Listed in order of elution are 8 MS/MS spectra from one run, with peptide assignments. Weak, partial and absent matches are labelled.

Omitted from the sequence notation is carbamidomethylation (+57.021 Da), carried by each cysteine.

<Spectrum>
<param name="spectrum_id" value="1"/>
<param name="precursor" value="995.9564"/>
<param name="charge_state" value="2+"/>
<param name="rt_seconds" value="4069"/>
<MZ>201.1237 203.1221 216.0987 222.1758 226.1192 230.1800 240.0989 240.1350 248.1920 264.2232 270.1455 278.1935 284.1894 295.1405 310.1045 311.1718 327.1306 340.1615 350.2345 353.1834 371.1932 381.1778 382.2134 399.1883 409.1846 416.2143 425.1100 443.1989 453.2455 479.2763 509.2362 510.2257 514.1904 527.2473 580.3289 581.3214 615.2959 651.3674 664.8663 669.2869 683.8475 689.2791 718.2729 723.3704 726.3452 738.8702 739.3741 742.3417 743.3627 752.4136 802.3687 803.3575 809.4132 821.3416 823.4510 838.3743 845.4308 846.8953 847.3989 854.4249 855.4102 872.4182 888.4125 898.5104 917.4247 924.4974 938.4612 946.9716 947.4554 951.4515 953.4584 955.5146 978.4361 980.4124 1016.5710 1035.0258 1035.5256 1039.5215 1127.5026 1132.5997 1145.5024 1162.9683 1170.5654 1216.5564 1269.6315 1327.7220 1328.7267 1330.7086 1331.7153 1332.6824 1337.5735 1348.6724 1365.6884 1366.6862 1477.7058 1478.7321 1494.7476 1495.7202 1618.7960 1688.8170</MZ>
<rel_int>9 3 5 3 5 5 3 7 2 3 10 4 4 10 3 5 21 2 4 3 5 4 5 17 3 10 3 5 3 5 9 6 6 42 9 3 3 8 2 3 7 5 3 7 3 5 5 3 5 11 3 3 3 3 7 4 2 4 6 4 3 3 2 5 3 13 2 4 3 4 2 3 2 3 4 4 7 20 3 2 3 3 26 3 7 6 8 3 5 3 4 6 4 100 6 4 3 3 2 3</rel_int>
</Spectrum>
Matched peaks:
m/z 1366.6862: y13
m/z 527.2473: b5-H3PO4
m/z 1170.5654: y11
m/z 1039.5215: y10
m/z 399.1883: b4-H3PO4
m/z 924.4974: y9
m/z 752.4136: y7
m/z 270.1455: b3-H3PO4
m/z 201.1237: b2
m/z 580.3289: y5
m/z 651.3674: y6
m/z 723.3704: b7-H3PO4
m/z 823.4510: y8
m/z 1269.6315: y12
m/z 683.8475: y13^2
m/z 1348.6724: y13-H2O
m/z 1477.7058: y14-NH3
m/z 479.2763: y4
m/z 739.3741: y14-H2O^2+i
m/z 443.1989: int(PVMD)
m/z 738.8702: y14-H2O^2
m/z 226.1192: int(QP)
m/z 350.2345: y3
m/z 946.9716: parent-H3PO4^2
m/z 425.1100: int(S[Phospho]EQ)
m/z 222.1758: y2
m/z 821.3416: b7
m/z 1494.7476: y14
Sequence: SLS[Phospho]EQPVMDTATATEQAK[Label:2H(4)], high, 90%; or S[Phospho]LSEQPVMDTATATEQAK[Label:2H(4)], very low, 5%

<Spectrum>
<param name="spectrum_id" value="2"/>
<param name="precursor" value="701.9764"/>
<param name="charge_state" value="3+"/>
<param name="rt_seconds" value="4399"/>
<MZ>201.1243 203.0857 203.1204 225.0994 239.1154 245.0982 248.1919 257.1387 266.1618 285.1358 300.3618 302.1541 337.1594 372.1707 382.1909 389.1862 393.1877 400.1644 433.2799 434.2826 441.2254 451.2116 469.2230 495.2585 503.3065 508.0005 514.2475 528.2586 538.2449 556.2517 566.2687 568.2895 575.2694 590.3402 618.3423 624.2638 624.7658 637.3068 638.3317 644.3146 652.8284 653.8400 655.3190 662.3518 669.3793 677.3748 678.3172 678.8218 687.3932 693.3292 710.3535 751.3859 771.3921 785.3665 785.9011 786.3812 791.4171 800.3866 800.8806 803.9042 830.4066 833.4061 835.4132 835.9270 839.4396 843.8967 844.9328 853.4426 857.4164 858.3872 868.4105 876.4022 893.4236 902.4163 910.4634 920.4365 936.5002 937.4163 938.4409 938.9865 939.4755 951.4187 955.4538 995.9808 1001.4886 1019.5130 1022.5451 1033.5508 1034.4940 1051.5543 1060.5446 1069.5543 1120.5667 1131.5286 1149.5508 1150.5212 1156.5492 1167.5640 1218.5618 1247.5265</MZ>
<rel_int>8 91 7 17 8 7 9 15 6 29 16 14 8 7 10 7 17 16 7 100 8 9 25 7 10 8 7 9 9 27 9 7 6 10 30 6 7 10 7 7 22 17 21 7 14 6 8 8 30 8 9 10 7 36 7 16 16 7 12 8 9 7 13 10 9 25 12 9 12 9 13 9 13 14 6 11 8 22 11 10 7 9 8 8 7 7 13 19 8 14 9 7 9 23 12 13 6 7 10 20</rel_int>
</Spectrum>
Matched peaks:
m/z 434.2826: y4
m/z 203.0857: b2
m/z 785.3665: y7
m/z 687.3932: y7-H3PO4
m/z 469.2230: int(SPFH)
m/z 1247.5265: y11
m/z 393.1877: y7^2
m/z 302.1541: b3
m/z 868.4105: y8-H3PO4
m/z 1149.5508: y11-H3PO4
m/z 590.3402: y6-H3PO4
m/z 382.1909: int(PFH)
m/z 503.3065: y5-H3PO4
m/z 951.4187: y17^2
m/z 389.1862: b4
m/z 372.1707: int(FHS)
m/z 624.7658: y11^2+i
m/z 624.2638: y11^2
m/z 575.2694: y11-H3PO4^2
Sequence: AMVSPFHSPPST[Phospho]PSS[Phospho]PGVR[Label:13C(6)], low, 55%; or AMVSPFHSPPS[Phospho]TPSS[Phospho]PGVR[Label:13C(6)], very low, 15%; or AMVSPFHS[Phospho]PPSTPSS[Phospho]PGVR[Label:13C(6)], very low, 10%

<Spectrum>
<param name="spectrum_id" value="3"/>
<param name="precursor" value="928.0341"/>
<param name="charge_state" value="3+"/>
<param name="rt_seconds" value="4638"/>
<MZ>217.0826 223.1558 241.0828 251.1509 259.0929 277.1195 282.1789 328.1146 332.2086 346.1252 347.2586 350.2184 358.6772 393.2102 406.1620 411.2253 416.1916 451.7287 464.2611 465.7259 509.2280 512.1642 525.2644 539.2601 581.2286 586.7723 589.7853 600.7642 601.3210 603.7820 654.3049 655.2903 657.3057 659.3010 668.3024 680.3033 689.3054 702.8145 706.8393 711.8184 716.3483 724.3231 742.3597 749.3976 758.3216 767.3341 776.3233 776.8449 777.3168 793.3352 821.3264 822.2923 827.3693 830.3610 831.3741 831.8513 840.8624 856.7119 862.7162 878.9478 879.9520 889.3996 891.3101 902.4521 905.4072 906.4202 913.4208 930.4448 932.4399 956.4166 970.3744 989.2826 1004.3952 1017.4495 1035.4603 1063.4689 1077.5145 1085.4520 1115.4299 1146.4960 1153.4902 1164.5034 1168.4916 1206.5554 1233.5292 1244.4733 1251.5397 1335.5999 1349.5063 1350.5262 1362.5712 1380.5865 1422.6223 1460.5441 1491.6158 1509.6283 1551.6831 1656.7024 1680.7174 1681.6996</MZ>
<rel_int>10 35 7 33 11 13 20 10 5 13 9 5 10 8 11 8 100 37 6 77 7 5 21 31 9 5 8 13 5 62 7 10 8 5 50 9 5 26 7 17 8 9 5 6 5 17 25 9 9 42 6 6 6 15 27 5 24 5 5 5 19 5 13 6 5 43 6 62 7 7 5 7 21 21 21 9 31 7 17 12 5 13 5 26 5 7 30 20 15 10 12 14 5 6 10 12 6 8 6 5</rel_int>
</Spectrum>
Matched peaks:
m/z 416.1916: b7^2
m/z 465.7259: b8^2
m/z 930.4448: b8
m/z 603.7820: b10^2
m/z 668.3024: b11^2
m/z 223.1558: a2
m/z 251.1509: b2
m/z 1077.5145: b9
m/z 539.2601: b9^2
m/z 831.3741: b7
m/z 702.8145: b12-H2O^2
m/z 1206.5554: b10
m/z 840.8624: b14^2
m/z 1004.3952: y8-H3PO4
m/z 282.1789: y2
m/z 1335.5999: b11
m/z 711.8184: b12^2
m/z 767.3341: b13-H2O^2
m/z 1349.5063: y11-H3PO4
m/z 346.1252: int(EES)
m/z 891.3101: y7-H3PO4
m/z 277.1195: int(FE)
m/z 259.0929: int(EE)
m/z 406.1620: int(FEE)
m/z 328.1146: int(EES-H2O)
m/z 358.6772: b6^2
m/z 217.0826: int(ES)
m/z 655.2903: y5
m/z 716.3483: b6
m/z 393.2102: y3-H2O
m/z 411.2253: y3
m/z 989.2826: y7
m/z 241.0828: int(EE-H2O)
m/z 902.4521: a8
m/z 464.2611: b4
m/z 1680.7174: b14
m/z 913.4208: b8-NH3
m/z 1551.6831: b13
m/z 822.2923: y6
m/z 831.8513: b14-H2O^2
m/z 659.3010: b11-H2O^2
m/z 1422.6223: b12
m/z 350.2184: b3
m/z 332.2086: b3-H2O
m/z 601.3210: b5
Sequence: HIVNHDDVFEESEELS[Phospho]S[Phospho]DEEMK[Label:2H(4)], very high, 99%

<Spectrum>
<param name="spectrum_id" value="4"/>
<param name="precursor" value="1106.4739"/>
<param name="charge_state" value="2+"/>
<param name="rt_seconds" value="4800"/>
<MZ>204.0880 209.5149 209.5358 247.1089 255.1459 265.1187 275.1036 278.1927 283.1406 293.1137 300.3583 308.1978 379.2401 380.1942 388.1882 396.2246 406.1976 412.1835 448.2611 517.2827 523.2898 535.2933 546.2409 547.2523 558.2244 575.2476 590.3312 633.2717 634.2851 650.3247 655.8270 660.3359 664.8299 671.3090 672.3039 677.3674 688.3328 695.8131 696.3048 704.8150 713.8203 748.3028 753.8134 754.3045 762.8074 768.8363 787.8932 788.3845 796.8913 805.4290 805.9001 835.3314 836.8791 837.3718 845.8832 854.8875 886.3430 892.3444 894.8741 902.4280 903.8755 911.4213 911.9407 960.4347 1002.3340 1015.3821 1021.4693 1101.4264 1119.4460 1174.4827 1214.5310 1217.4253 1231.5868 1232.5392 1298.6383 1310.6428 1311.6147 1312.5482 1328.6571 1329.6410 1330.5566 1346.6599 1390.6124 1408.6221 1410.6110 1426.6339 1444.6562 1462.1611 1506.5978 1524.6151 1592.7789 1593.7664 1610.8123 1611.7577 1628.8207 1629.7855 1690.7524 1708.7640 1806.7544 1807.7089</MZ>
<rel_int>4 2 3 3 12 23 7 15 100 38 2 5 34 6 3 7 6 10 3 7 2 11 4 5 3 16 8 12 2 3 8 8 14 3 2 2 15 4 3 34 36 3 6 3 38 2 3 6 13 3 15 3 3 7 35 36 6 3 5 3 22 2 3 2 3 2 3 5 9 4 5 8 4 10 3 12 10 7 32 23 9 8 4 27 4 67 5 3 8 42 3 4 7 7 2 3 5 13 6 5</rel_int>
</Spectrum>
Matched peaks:
m/z 283.1406: int(PGQ)
m/z 1426.6339: y13-H3PO4
m/z 1524.6151: y13
m/z 762.8074: y13^2
m/z 293.1137: b2
m/z 713.8203: y13-H3PO4^2
m/z 854.8875: y16-H3PO4^2
m/z 379.2401: y3
m/z 265.1187: a2
m/z 903.8755: y16^2
m/z 688.3328: b6
m/z 1708.7640: y16-H3PO4
m/z 633.2717: y5
m/z 535.2933: y5-H3PO4
m/z 1232.5392: y11-H3PO4
m/z 1119.4460: y10-H3PO4
m/z 660.3359: a6
m/z 590.3312: int(PGQPPL)
m/z 1217.4253: y10
m/z 1506.5978: y13-H2O
m/z 396.2246: int(IPGQ)
m/z 275.1036: b2-H2O
m/z 380.1942: int(PGQP)
m/z 1806.7544: y16
m/z 406.1976: b3
m/z 753.8134: y13-H2O^2
m/z 894.8741: y16-H2O^2
m/z 308.1978: int(PPL)
m/z 546.2409: y4
m/z 748.3028: y6
m/z 835.3314: y7
m/z 754.3045: y13-NH3^2
m/z 1002.3340: y8
m/z 671.3090: b6-NH3
m/z 448.2611: y4-H3PO4
m/z 388.1882: b3-H2O
m/z 650.3247: y6-H3PO4
m/z 523.2898: int(PPLSQ)
m/z 911.4213: y17-H3PO4^2
Sequence: EYIPGQPPLSQS[Phospho]SDSS[Phospho]PTR[Label:13C(6)], moderate, 70%; or EYIPGQPPLS[Phospho]QSSDSS[Phospho]PTR[Label:13C(6)], very low, 20%

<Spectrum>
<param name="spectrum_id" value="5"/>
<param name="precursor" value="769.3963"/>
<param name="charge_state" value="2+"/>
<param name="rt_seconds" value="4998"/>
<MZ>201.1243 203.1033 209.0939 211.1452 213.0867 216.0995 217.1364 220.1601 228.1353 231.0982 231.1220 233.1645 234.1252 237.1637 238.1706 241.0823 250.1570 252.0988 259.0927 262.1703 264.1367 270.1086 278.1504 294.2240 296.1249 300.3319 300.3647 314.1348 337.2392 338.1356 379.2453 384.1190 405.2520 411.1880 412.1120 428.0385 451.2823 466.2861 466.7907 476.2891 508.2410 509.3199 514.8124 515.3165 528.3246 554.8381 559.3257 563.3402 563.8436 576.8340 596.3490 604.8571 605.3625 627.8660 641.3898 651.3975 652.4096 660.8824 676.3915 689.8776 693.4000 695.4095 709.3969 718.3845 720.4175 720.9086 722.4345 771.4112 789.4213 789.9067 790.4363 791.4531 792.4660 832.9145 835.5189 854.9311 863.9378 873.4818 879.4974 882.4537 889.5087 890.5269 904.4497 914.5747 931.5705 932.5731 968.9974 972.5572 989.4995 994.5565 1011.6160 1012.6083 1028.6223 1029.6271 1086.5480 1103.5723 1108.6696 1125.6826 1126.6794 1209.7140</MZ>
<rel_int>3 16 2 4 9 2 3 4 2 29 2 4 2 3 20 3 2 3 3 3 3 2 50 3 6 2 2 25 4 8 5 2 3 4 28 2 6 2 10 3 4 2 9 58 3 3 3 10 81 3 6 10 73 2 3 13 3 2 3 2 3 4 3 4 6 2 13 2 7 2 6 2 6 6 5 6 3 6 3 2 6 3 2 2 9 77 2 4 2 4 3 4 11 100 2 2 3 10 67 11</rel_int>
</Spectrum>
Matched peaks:
m/z 1029.6271: y10
m/z 563.8436: y11^2
m/z 932.5731: y9
m/z 605.3625: y12-H3PO4^2
m/z 1126.6794: y11
m/z 515.3165: y10^2
m/z 231.0982: b2
m/z 412.1120: b3
m/z 314.1348: b3-H3PO4
m/z 238.1706: y2
m/z 203.1033: a2
m/z 722.4345: y7
m/z 651.3975: y6
m/z 1209.7140: y12-H3PO4
m/z 466.7907: y9^2
m/z 213.0867: b2-H2O
m/z 789.4213: b8-H3PO4
m/z 451.2823: y4
m/z 835.5189: y8
m/z 1012.6083: y10-NH3
m/z 718.3845: b7-H3PO4
m/z 411.1880: b4-H3PO4
m/z 508.2410: b5-H3PO4
m/z 337.2392: y3
m/z 211.1452: int(PL)
m/z 220.1601: y2-H2O
m/z 405.2520: int(PPPL)
m/z 1011.6160: y10-H2O
m/z 1108.6696: y11-H2O
m/z 476.2891: int(PPPLA)
m/z 201.1243: int(SL)
m/z 554.8381: y11-H2O^2
m/z 384.1190: a3
m/z 1103.5723: b11-H3PO4
m/z 228.1353: int(LN)
Sequence: TET[Phospho]PPPLASLNVSK[Label:2H(4)], very high, 99%

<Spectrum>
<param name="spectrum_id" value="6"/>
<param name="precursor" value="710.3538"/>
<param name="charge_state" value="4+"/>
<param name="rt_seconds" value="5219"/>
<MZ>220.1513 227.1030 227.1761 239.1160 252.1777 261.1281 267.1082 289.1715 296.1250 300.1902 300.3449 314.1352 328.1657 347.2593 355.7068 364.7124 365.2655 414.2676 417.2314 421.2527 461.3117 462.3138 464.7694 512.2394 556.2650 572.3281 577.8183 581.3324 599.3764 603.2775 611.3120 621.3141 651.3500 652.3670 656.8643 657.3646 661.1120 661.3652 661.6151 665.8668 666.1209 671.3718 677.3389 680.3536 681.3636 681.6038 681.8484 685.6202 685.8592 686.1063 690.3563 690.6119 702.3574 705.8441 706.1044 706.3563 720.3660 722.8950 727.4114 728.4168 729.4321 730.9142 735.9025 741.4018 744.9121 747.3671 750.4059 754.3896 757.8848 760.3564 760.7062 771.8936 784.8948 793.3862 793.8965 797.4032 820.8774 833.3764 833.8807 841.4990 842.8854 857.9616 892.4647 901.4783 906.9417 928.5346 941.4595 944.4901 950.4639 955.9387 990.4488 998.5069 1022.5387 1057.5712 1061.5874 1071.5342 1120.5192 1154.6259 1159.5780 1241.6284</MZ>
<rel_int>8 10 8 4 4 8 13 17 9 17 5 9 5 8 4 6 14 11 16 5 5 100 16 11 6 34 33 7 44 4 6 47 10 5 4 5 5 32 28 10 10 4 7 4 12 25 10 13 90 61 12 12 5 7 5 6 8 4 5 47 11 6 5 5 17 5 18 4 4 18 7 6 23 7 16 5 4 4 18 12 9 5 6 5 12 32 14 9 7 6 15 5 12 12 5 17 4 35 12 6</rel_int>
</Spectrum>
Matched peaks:
m/z 462.3138: y4
m/z 685.8592: parent-H3PO4^4
m/z 686.1063: parent-H3PO4^4+i
m/z 621.3141: b11-H3PO4^2
m/z 728.4168: y6
m/z 599.3764: y5
m/z 1154.6259: y10
m/z 577.8183: y10^2
m/z 928.5346: y8
m/z 760.3564: b13-H2O^2
m/z 833.8807: b14-H2O^2
m/z 750.4059: y13^2
m/z 1071.5342: b19-H3PO4^2
m/z 300.1902: y5^2
m/z 289.1715: b3-H3PO4
m/z 464.7694: y8^2
m/z 417.2314: b4-H3PO4
m/z 793.8965: b14-H3PO4^2
m/z 990.4488: b17-H2O^2
m/z 365.2655: y3
m/z 267.1082: int(EH)
m/z 906.9417: b16-H3PO4^2
m/z 1057.5712: y9
m/z 841.4990: y7
m/z 651.3500: y11^2
m/z 227.1030: int(PE)
m/z 296.1250: int(PES-H2O)
m/z 842.8854: b14^2
m/z 314.1352: int(PES)
m/z 220.1513: b2
m/z 720.3660: b13-H3PO4^2
m/z 705.8441: parent-H2O^4
m/z 950.4639: b17-H3PO4^2
m/z 706.3563: parent-NH3^4+i
m/z 955.9387: b16^2
m/z 1241.6284: b11-H3PO4
m/z 556.2650: y14^3
m/z 364.7124: y6^2
m/z 706.1044: parent-NH3^4
m/z 741.4018: y13-H2O^2
m/z 702.3574: b7-H3PO4
m/z 421.2527: y7^2
m/z 239.1160: int(EH-CO)
m/z 1120.5192: b19^2
m/z 355.7068: y6-H2O^2
m/z 680.3536: y17^3
m/z 252.1777: y2
Sequence: R[Label:13C(6)]GS[Phospho]QPSTPR[Label:13C(6)]LS[Phospho]PTFPESIEHPLAR[Label:13C(6)], moderate, 75%; or R[Label:13C(6)]GS[Phospho]QPST[Phospho]PR[Label:13C(6)]LSPTFPESIEHPLAR[Label:13C(6)], very low, 5%; or R[Label:13C(6)]GS[Phospho]QPS[Phospho]TPR[Label:13C(6)]LSPTFPESIEHPLAR[Label:13C(6)], very low, 5%

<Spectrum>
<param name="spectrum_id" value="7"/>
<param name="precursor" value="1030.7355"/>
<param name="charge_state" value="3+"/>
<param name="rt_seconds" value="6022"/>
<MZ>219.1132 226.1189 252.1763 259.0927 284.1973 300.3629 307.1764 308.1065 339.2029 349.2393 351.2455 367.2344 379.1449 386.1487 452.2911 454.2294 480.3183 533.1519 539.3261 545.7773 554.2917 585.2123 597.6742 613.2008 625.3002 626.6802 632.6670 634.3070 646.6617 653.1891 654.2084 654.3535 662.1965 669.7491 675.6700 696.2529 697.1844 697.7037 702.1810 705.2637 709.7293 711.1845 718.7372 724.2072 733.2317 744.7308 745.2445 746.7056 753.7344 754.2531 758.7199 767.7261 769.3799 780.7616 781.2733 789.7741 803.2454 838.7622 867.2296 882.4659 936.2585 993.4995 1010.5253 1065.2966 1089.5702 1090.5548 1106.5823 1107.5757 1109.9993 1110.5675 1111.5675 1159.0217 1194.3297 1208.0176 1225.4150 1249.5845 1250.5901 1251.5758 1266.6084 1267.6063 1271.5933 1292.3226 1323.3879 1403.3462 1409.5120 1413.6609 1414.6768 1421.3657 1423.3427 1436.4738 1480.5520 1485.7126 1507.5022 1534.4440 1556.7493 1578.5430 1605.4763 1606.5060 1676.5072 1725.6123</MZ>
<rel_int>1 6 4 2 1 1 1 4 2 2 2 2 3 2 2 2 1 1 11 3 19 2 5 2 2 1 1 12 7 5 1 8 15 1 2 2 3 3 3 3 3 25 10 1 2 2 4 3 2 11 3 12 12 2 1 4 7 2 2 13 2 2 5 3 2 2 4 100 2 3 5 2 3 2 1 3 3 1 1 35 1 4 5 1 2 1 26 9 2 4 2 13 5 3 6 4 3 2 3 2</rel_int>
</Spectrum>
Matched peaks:
m/z 1107.5757: y10
m/z 1267.6063: y11
m/z 1414.6768: y12
m/z 711.1845: b11^2
m/z 554.2917: y10^2
m/z 662.1965: b11-H3PO4^2
m/z 1485.7126: y13
m/z 882.4659: y8
m/z 767.7261: b12^2
m/z 634.3070: y11^2
m/z 769.3799: y7
m/z 754.2531: b13-H3PO4^2
m/z 539.3261: y5
m/z 718.7372: b12-H3PO4^2
m/z 1421.3657: b11
m/z 654.3535: y6
m/z 803.2454: b13^2
m/z 646.6617: b10^2
m/z 1556.7493: y14
m/z 226.1189: int(PQ)
m/z 1010.5253: y9
m/z 1323.3879: b11-H3PO4
m/z 597.6742: b10-H3PO4^2
m/z 1507.5022: b13-H3PO4
m/z 1436.4738: b12-H3PO4
m/z 252.1763: y2
m/z 789.7741: b14-H3PO4^2
m/z 1292.3226: b10
m/z 308.1065: int(FC)
m/z 1578.5430: b14-H3PO4
m/z 1065.2966: b9-H3PO4
m/z 1605.4763: b13
m/z 758.7199: b12-H2O^2
m/z 1534.4440: b12
m/z 1250.5901: y11-NH3
m/z 379.1449: int(AFC)
m/z 545.7773: y10-NH3^2
m/z 1249.5845: y11-H2O
m/z 702.1810: b11-H2O^2
m/z 1676.5072: b14
m/z 867.2296: b7
m/z 993.4995: y9-NH3
m/z 386.1487: int(CPQ)
m/z 1090.5548: y10-NH3
m/z 1725.6123: b15-H3PO4
m/z 452.2911: y4
m/z 339.2029: int(PQL)
m/z 1089.5702: y10-H2O
m/z 259.0927: int(EE)
m/z 936.2585: b8-H3PO4
m/z 454.2294: int(PQLD)
m/z 838.7622: b14^2
m/z 625.3002: y11-H2O^2
m/z 585.2123: b5
m/z 351.2455: y3
m/z 219.1132: int(AF)
m/z 533.1519: b9-H3PO4^2
m/z 1403.3462: b11-H2O
Sequence: AM[Oxidation]DNHS[Phospho]DS[Phospho]EEELAAFCPQLDDSTVAR[Label:13C(6)], very high, 99%

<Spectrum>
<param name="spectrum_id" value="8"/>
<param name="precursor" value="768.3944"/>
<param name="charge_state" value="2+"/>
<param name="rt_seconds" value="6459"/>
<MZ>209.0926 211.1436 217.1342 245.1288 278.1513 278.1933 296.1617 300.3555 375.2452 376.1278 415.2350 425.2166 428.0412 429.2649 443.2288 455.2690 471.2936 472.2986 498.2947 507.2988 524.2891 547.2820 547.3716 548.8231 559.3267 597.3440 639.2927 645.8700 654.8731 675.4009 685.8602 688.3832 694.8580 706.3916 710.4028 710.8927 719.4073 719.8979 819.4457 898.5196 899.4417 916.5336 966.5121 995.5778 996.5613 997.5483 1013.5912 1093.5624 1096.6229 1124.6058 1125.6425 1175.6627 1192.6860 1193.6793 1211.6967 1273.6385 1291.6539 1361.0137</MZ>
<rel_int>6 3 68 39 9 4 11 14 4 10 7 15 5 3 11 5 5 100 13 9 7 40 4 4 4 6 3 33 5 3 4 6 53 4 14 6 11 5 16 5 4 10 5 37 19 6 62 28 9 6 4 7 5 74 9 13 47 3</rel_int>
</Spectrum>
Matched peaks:
m/z 472.2986: y4
m/z 1193.6793: y11-H3PO4
m/z 217.1342: a2
m/z 694.8580: y12^2
m/z 1291.6539: y11
m/z 547.2820: y9^2
m/z 245.1288: b2
m/z 995.5778: y9-H3PO4
m/z 645.8700: y12-H3PO4^2
m/z 1093.5624: y9
m/z 425.2166: b4-H2O
m/z 498.2947: y9-H3PO4^2
m/z 1273.6385: y11-H2O
m/z 443.2288: b4
m/z 296.1617: int(PPT)
m/z 719.4073: parent-H3PO4^2
m/z 1096.6229: y10-H3PO4
m/z 278.1513: int(PPT-H2O)
m/z 415.2350: a4
m/z 688.3832: y6-H3PO4
m/z 597.3440: y11-H3PO4^2
m/z 966.5121: b9-H3PO4
m/z 898.5196: y8-H3PO4
m/z 455.2690: y4-NH3
m/z 899.4417: y7
m/z 548.8231: y10-H3PO4^2
m/z 375.2452: y3
m/z 278.1933: y2
m/z 685.8602: y12-H2O^2
m/z 639.2927: y5
m/z 211.1436: int(PL)
Sequence: FPPTPPLFS[Phospho]PPPR[Label:13C(6)], very high, 98%

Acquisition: The sample was sourced from Homo sapiens. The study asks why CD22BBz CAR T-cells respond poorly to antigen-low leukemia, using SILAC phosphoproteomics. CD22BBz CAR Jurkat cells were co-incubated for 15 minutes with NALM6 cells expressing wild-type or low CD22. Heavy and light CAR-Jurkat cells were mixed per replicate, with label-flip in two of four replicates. Recorded for this sample: strain: Jurkat (CD22BBz CAR clone) co-incubated with NALM6; material: cells; time: 15 min co-incubation; extract: phosphopeptides (TiO2 and Fe-NTA enrichment); fraction: high pH fraction 11. The proteins underwent trypsin digestion. The fragmentation method was HCD, and the measurements were made on Q Exactive HF-X.